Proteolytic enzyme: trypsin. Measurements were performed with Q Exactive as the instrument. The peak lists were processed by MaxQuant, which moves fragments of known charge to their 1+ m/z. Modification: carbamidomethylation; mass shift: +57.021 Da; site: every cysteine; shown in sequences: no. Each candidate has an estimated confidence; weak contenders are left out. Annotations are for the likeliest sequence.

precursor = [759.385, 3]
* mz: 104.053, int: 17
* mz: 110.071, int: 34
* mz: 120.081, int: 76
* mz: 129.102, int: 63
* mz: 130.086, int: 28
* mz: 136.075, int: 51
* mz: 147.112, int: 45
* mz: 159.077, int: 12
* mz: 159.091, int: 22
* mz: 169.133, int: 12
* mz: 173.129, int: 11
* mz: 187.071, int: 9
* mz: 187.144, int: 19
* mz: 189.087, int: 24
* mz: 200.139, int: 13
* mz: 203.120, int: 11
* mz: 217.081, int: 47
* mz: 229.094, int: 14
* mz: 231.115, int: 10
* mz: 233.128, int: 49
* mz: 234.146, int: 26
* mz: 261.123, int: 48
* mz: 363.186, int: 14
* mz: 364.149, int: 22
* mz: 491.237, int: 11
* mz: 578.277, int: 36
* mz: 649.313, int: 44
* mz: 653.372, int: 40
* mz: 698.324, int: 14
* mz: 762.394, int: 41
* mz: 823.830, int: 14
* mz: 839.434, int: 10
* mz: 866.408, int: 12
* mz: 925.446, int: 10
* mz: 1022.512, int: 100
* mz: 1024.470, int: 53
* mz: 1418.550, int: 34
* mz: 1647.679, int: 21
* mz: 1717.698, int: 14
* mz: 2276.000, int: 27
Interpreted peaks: y1 147.112, y2 234.146, y3 363.186, y5 491.237, y6 578.277, y7 649.313, y8 762.394, y9 925.446, y10 1022.512, b2 229.094, y1-H2O 129.102, y1-NH3 130.086, b9-H2O 1024.470, int AS 159.077, int GE 187.071, int ES-CO 189.087, int ES 217.081, int PY-CO 233.128, int PY 261.123, M immonium 104.053, H immonium 110.071, Y immonium 136.075
Best hit: NNAM[+15.9949]LMHLTLVPYIASAGESK
Estimated probability: 0.60
Next best: NNAMLM[+15.9949]HLTLVPYIASAGESK [0.40]
Positional isomers that this scan does not fully resolve.